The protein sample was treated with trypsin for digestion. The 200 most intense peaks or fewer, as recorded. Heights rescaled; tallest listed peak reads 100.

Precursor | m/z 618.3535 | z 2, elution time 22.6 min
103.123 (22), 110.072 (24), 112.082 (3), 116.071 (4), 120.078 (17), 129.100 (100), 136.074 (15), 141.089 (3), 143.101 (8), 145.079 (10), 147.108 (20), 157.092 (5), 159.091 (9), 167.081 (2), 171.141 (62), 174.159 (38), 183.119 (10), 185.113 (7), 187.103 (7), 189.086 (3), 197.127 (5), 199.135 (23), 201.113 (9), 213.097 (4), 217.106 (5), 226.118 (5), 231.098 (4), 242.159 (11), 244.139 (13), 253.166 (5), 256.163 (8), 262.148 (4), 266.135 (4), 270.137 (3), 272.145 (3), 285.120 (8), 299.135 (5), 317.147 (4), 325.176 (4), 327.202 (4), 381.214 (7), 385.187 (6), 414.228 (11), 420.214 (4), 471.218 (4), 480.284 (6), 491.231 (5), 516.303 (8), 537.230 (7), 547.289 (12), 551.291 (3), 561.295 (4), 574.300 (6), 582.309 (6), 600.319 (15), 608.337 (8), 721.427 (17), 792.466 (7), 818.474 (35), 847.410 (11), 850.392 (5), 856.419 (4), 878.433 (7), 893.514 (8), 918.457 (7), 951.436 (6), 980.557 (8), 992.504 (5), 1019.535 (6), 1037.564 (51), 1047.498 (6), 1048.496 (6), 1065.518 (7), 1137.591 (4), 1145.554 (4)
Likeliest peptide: VVGSTALQVAYK [fairly high, 90%]
Elemental formula: C56H94N14O17
Monoisotopic mass: 1234.6921 Da
Error: +0.3 ppm
Matched intensity: 16%
Annotation:
1037.56,y(10)
721.43,y(6)
136.07,imm. Y
893.51,y(8)
256.16,b(3)
608.34,y(5)
980.56,y(9)
381.21,y(3)
792.47,y(7)
480.28,y(4)